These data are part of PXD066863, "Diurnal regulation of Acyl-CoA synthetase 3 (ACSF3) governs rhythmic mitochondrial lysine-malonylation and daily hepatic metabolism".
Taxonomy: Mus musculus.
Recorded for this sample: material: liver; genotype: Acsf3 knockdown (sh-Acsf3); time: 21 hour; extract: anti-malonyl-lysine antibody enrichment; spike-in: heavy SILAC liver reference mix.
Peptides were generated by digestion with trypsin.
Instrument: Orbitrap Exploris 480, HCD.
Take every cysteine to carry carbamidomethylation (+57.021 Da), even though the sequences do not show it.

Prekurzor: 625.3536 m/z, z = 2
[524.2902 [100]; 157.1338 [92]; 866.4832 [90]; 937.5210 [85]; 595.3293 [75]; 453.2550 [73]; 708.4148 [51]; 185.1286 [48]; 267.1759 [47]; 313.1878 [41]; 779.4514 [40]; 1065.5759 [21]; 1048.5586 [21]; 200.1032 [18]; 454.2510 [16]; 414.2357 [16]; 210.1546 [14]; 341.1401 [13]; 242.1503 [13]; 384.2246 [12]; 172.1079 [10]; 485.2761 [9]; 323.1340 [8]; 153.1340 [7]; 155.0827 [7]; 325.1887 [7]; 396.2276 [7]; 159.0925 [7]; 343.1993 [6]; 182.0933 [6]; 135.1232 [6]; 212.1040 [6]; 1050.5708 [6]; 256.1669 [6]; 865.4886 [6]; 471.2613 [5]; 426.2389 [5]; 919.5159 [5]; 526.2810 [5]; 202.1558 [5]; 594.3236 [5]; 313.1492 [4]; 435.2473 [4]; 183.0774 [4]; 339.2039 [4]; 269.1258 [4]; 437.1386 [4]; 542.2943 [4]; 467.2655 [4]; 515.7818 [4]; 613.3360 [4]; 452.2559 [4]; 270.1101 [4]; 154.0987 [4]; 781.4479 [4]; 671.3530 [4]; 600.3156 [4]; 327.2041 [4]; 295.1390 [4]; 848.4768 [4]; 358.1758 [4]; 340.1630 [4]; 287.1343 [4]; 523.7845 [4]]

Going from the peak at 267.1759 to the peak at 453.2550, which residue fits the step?
The match is tryptophan (W): gap 186.0791, residue mass 186.0793.

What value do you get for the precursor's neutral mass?
1248.693 Da, where the mass equals 2 times (m/z − 1.00728).

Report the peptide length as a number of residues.
Residues: 13.

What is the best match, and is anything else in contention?
ALQASALAAWGGK[Label:13C(6)]
Reliability: 0.99

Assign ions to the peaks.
{"524.2902": "y(5)", "157.1338": "a(2)", "866.4832": "y(9)", "937.5210": "y(10)", "595.3293": "y(6)", "453.2550": "y(4)", "708.4148": "y(7)", "185.1286": "b(2)", "267.1759": "y(3)", "313.1878": "b(3)", "779.4514": "y(8)", "1065.5759": "y(11)", "1048.5586": "y(11)-NH3", "200.1032": "internal QA", "210.1546": "y(2)", "242.1503": "internal LQ", "384.2246": "b(4)", "172.1079": "internal QA-CO", "153.1340": "y(1)", "159.0925": "imm W", "343.1993": "internal ASAL", "135.1232": "y(1)-H2O", "256.1669": "internal ALA", "471.2613": "b(5)", "919.5159": "y(10)-H2O", "435.2473": "y(4)-H2O", "269.1258": "internal QAS-H2O", "542.2943": "b(6)", "327.2041": "internal ALAA", "848.4768": "y(9)-H2O", "287.1343": "internal QAS"}

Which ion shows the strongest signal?
Ion y(5) is the peak at m/z 524.2902: the last 5 residues (AWGGK), charge 1+.